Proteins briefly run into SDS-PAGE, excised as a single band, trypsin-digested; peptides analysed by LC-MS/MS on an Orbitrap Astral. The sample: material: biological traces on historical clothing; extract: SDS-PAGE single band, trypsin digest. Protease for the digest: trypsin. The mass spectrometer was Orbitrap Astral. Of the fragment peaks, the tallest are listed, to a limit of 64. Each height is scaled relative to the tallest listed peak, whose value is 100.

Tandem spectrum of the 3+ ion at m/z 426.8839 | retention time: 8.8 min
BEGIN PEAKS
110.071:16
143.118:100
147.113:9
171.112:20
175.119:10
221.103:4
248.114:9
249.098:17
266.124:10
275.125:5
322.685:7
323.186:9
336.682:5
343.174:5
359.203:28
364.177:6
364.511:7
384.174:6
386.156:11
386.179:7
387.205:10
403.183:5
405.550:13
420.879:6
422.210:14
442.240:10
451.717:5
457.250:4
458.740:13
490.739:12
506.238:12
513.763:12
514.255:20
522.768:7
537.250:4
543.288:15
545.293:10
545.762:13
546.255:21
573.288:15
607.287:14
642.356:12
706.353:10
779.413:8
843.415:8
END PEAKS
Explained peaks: {"a2": 143.12, "y3": 359.20, "y9-NH3²⁺": 546.26, "b2": 171.11, "imm(H)": 110.07, "y5-CH4SO": 543.29, "b5": 573.29, "y5": 607.29, "y7²⁺": 422.21, "y9-H2O²⁺": 545.76, "parent-CH4SO³⁺": 405.55, "y8-CH4SO²⁺": 458.74, "y4": 506.24, "y8²⁺": 490.74, "y6-CH4SO": 642.36, "b7²⁺": 387.21, "y6": 706.35, "y1": 175.12, "int QH": 266.12, "a5": 545.29, "y4-CH4SO": 442.24, "y7": 843.42, "y7-CH4SO": 779.41, "parent-H2O³⁺": 420.88, "b8-H2O²⁺": 451.72, "int HH": 275.13, "b6²⁺": 336.68, "int QHH": 403.18}
Candidates, best first:
1. GIQHHVTM[Oxidation]PSR: 99%
Formula: C53H87N19O16S; Calculated monoisotopic mass: 1277.6299 Da; Error: -0.0 ppm; Bonds covered: 8 of 10; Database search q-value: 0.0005